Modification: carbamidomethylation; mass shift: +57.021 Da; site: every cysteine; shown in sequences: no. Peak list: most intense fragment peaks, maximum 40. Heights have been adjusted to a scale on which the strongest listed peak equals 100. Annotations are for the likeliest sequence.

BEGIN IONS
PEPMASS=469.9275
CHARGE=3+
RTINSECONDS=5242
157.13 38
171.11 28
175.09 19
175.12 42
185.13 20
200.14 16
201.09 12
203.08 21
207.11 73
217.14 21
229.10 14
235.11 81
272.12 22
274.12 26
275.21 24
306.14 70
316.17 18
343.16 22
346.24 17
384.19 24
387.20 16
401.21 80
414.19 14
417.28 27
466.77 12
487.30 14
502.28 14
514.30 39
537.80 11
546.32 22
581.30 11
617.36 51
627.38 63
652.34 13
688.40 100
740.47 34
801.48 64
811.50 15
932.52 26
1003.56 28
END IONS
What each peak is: {"275.21": "y(2)", "346.24": "y(3)", "417.28": "y(4)", "546.32": "y(5)", "617.36": "y(6)", "688.40": "y(7)", "801.48": "y(8)", "932.52": "y(9)", "466.77": "y(9)²⁺", "1003.56": "y(10)", "502.28": "y(10)²⁺", "537.80": "y(11)²⁺", "171.11": "b(2)", "316.17": "b(3)-H2O", "387.20": "b(4)-H2O", "272.12": "int(AAE)", "274.12": "int(AAM)", "306.14": "int(YAA)", "343.16": "int(AAEA)"}
ID: GLYAAMLAAEAAKK (99%)
Molecular formula: C63H106N16O18S
Theoretical neutral mass: 1406.7592 Da
Matched intensity: 47%
Observed mass: 1406.761 Da

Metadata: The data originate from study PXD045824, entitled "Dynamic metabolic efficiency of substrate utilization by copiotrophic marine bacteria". The study's record names Alteromonas macleodii and Ruegeria pomeroyi DSS-3. Sample details: strain: DSS-3; material: cells; medium: glucose + acetate. Proteins were cut into peptides with trypsin. Acquired on Orbitrap Fusion.